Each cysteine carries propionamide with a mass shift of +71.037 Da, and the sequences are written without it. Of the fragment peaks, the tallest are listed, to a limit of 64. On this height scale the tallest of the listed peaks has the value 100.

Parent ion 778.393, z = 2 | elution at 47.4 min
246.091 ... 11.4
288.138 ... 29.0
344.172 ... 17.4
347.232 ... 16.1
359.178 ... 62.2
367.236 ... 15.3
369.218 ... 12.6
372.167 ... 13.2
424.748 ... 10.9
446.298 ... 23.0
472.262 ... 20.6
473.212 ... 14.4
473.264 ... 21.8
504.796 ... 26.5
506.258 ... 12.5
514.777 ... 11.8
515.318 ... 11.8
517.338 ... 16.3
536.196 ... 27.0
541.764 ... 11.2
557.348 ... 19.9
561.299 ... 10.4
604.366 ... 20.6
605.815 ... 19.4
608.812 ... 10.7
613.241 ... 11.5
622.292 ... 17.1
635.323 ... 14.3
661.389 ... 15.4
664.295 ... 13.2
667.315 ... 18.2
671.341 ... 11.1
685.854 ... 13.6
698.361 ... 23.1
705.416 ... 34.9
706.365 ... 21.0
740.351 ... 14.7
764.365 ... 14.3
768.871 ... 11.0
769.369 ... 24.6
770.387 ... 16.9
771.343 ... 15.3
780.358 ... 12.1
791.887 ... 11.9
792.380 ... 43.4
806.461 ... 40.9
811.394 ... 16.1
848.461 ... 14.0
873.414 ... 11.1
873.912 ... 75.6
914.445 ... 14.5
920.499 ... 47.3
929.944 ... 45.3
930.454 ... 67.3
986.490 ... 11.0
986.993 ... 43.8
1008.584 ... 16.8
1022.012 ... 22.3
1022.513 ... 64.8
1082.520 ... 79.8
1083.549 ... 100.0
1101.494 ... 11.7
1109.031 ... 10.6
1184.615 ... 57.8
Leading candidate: GGAWTYNTTSAVTVK
Confidence: 99%
Modified residues: none; Intensity explained: 26%; Bond coverage: 10 of 14; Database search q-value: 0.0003; Measured neutral mass: 1554.771 Da; Stretches of unproven order: G1-A3, T13-K15
Fragment matches:
mz,ion
344.172,a4
347.232,y3
372.167,b4
446.298,y4
473.212,b5
517.338,y5
604.366,y6
685.854,y12++
705.416,y7
806.461,y8
920.499,y9
1083.549,y10
1184.615,y11

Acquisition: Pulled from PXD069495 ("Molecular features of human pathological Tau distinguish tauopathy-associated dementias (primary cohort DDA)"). The sample is from Homo sapiens. Proteins were subjected to digestion with trypsin. Acquired on timsTOF Pro.